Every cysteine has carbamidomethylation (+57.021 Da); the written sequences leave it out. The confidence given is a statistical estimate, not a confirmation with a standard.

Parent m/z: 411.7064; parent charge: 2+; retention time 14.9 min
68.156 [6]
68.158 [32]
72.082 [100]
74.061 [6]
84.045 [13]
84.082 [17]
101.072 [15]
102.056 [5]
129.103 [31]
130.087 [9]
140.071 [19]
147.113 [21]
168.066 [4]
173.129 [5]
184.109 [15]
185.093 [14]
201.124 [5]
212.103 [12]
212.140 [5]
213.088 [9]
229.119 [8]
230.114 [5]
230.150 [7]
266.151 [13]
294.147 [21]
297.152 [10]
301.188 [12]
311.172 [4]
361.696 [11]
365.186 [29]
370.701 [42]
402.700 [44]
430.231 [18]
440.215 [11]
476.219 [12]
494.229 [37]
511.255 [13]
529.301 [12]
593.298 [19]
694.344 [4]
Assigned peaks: 147.113 [y1 +K], 294.147 [y2 +M[Oxidation]], 365.186 [y3 +A], 494.229 [y4 +E], 593.298 [y5 +V], 297.152 [y5++], 694.344 [y6 +T], 230.114 [b2 +QT], 129.103 [y1-H2O], 130.087 [y1-NH3], 230.150 [y2-CH4SO], 430.231 [y4-CH4SO], 476.219 [y4-H2O], 529.301 [y5-CH4SO], 212.103 [b2-H2O], 213.088 [b2-NH3], 311.172 [b3-H2O], 440.215 [b4-H2O], 511.255 [b5-H2O], 101.072 [a1], 301.188 [a3], 402.700 [p-H2O++], 173.129 [int. TV-CO], 201.124 [int. TV], 229.119 [int. VE], 72.082 [immonium V], 74.061 [immonium T], 84.045 [immonium E-H2O], 84.082 [immonium K-NH3], 102.056 [immonium E]
Peptide call: QTVEAM[Oxidation]K (0.99)
Modified residues: oxidation on M6
Formula: C33H59N9O13S
Share of listed intensity explained: 76%
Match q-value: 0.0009
Protein's organism: Homo sapiens
Precursor neutral mass: 821.398 Da
Residues whose order the peaks leave open: none

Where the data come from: The sample analysed here came from Homo sapiens. The sample: material: pulmonary fibroblasts; fraction: gel band 6; extract: silver-stained gel band, in-gel tryptic digest. The sample was digested using trypsin. The spectra come from Orbitrap Eclipse, and fragmentation was by HCD.